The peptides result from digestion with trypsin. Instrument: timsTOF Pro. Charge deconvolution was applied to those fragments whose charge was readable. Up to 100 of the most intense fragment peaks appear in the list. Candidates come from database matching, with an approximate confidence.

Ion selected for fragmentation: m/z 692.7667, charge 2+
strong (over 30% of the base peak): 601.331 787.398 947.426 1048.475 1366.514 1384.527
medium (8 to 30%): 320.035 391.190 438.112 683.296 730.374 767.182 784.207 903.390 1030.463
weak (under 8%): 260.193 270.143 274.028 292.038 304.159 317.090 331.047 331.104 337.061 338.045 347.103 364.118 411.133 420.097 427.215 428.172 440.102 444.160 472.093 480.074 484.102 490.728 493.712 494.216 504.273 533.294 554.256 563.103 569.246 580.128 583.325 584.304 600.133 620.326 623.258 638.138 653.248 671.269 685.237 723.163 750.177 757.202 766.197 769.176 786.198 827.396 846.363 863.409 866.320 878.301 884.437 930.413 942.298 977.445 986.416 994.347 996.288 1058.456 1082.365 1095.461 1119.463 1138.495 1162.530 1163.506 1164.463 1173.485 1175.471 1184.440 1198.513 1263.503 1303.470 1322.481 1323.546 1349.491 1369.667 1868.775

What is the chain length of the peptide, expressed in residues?
It has 11 residues.

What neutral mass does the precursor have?
The m/z less the proton mass (1.00728), all multiplied by 2, is 1383.519 Da.

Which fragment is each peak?
391.19 [y3], 504.27 [y4], 601.33 [y5], 730.37 [y6], 787.40 [y7], 947.43 [y8], 1048.48 [y9], 1162.53 [y10], 337.06 [b2], 438.11 [b3], 784.21 [b6], 994.35 [b8], 583.33 [y5-H2O], 584.30 [y5-NH3], 1030.46 [y9-H2O], 320.04 [b2-NH3], 420.10 [b3-H2O], 580.13 [b4-H2O], 638.14 [b5-NH3], 766.20 [b6-H2O], 767.18 [b6-NH3], 1384.53 [prec], 347.10 [int. C(cam)GE]

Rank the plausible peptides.
- C(cys)NTC(cam)GEPITDR, 90%

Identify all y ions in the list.
y3, y4, y5, y6, y7, y8, y9 and y10.

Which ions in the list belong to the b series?
b2, b3, b6 and b8.

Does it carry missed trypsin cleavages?
There are none.